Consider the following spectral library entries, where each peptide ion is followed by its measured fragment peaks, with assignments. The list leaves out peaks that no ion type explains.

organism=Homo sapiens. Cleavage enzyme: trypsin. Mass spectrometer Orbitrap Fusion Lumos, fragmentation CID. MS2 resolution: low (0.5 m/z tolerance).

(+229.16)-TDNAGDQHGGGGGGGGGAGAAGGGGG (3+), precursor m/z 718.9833
(229.10 3) <y4-H2O>; (304.08 13) <y5>;
(375.14 15) <y6>; (376.11 4) <y6 13C>;
(503.25 14) <y8>; (504.29 4) <y8 13C>;
(574.26 6) <y9>; (620.63 13) <b11++>;
(677.70 12) <b13++>; (688.38 17) <b5 or y11>;
(802.35 4) <y13>; (803.38 5) <b6>;
(827.30 60) <b18++>; (859.38 4) <y14>;
(891.36 100) <b20++>; (926.31 17) <b21++>;
(983.92 17) <b23++>
Reliability: 99%

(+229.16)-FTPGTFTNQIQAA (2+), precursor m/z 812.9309
(289.14 8) <y3>; (377.28 32) <b1>;
(402.28 7) <y4>; (450.32 4) <a2>;
(478.36 100) <b2>; (530.35 4) <y5>;
(644.44 7) <y6>; (733.52 22) <b5>;
(745.46 15) <y7>; (746.41 4) <y7 13C>;
(804.01 9) <p-H2O++>; (880.59 31) <b6>;
(892.52 12) <y8>; (981.60 19) <b7>;
(1095.64 13) <b8>; (1129.66 5) <y11-H2O>;
(1147.67 79) <y11>; (1148.68 6) <y11 13C>;
(1223.72 26) <b9>; (1248.73 29) <y12>;
(1318.82 4) <b10-H2O>; (1336.83 67) <b10>;
(1337.83 4) <b10 13C>
Reliability: 99%

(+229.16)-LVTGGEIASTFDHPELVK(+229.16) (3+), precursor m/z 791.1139
(376.26 16) <y1>; (442.35 9) <b2>;
(475.42 11) <y2>; (588.47 13) <y3>;
(657.59 8) <b5>; (717.52 16) <y4>;
(779.18 100) <b13++>; (814.68 98) <y5>;
(828.15 21) <b14++>; (892.61 11) <b15++>;
(899.67 9) <b7>; (951.62 11) <y6>;
(965.60 12) <y16++>; (970.59 15) <b8>;
(998.78 19) <b17++>; (1015.10 22) <y17++>;
(1420.85 34) <b12>
Reliability: 99%